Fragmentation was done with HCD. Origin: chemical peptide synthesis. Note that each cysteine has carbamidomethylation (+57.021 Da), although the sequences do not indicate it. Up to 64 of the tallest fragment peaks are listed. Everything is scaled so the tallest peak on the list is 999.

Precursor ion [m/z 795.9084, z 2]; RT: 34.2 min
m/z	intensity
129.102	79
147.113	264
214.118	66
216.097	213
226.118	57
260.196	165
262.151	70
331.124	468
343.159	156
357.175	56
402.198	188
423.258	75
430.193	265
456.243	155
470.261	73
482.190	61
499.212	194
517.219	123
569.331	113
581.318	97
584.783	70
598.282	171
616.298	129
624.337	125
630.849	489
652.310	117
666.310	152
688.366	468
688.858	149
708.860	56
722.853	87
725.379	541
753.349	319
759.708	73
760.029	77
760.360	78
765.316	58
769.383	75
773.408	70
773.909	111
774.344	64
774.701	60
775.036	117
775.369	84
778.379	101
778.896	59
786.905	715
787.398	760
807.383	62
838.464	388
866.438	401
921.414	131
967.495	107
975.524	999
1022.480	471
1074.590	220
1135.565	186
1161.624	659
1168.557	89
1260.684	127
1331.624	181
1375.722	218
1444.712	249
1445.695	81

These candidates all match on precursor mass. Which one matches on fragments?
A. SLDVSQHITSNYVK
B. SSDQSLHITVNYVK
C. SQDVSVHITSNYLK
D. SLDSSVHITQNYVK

Option C.

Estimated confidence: very strong, 99%
Identified fragments:
* 129.102 = y1-H2O
* 147.113 = y1
* 216.097 = b2
* 260.196 = y2
* 331.124 = b3
* 343.159 = QDV internal
* 402.198 = a4
* 423.258 = y3
* 430.193 = b4
* 499.212 = b5-H2O
* 517.219 = b5
* 581.318 = y10^2
* 584.783 = b11^2
* 598.282 = b6-H2O
* 616.298 = b6
* 624.337 = y5
* 630.849 = y11^2
* 666.310 = b12^2
* 688.366 = y12^2
* 722.853 = b13^2
* 725.379 = y6
* 753.349 = b7
* 786.905 = precursor-H2O^2
* 787.398 = precursor-NH3^2
* 838.464 = y7
* 866.438 = b8
* 967.495 = b9
* 975.524 = y8
* 1074.590 = y9
* 1161.624 = y10
* 1168.557 = b11
* 1260.684 = y11
* 1331.624 = b12
* 1375.722 = y12
* 1444.712 = b13